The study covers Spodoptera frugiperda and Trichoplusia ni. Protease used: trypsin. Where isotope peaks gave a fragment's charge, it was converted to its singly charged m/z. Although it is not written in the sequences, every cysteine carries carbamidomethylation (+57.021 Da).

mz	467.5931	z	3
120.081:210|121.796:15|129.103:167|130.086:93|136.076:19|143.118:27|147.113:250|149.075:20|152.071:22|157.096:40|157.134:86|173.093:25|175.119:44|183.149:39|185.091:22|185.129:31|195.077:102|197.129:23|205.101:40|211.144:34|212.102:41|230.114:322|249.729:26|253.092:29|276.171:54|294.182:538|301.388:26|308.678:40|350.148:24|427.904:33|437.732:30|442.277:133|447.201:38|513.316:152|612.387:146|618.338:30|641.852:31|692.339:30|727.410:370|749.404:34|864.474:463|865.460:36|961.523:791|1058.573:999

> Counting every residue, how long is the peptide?
13 amino acid residues.

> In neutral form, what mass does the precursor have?
Taking the proton mass 1.00728 off the m/z and then multiplying by 3 gives 1399.757 Da.

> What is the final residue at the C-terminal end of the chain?
Residue: arginine (R).

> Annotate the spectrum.
175.12 [y1+ +R], 442.28 [y4+ +PAV], 513.32 [y5+ +A], 612.39 [y6+ +V], 727.41 [y7+ +D], 864.47 [y8+ +H], 961.52 [y9+ +P], 1058.57 [y10+ +P], 230.11 [b2+ +TQ], 641.85 [y12-NH3++], 212.10 [b2-H2O+], 183.15 [internal LP-CO], 211.14 [internal LP], 253.09 [internal HD], 350.15 [internal PHD], 447.20 [internal PPHD]

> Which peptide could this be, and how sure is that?
TQLPPHDVAPAVR (confidence 0.99)